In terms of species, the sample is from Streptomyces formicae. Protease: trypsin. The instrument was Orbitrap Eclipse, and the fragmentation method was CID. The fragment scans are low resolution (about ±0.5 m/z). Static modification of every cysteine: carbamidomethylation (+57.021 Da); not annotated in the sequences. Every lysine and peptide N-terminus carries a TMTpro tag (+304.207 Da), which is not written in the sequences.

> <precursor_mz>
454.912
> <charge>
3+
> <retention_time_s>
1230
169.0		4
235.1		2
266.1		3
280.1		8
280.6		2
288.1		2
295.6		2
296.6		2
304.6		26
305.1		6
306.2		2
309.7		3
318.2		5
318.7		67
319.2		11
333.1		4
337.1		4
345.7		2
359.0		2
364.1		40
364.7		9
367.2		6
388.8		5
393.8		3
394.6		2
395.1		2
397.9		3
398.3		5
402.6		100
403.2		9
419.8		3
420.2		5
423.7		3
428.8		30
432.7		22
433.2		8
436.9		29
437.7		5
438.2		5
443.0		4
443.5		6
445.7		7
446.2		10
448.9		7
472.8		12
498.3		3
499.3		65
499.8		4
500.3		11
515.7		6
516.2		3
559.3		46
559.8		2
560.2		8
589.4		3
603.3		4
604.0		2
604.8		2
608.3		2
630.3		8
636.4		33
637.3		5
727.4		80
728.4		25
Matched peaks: 280.1 = y5++, 318.7 = b3++, 333.1 = y3, 364.1 = y7++, 402.6 = b5++, 432.7 = y8++, 499.3 = b2, 559.3 = y5, 630.3 = y6, 636.4 = b3, 637.3 = b3 isotope, 727.4 = y7, 728.4 = y7 isotope
Match: GHHPAPEGTR
Assignment confidence: 0.99
Runners-up: none found
PTMs: only the fixed ones
Explained intensity: 62%
Bond coverage: 5 of 9
From protein: Putative reductase (KY5_2208, A0A291Q6T4)
Residues: 33-42
Precursor neutral mass: 1361.714 Da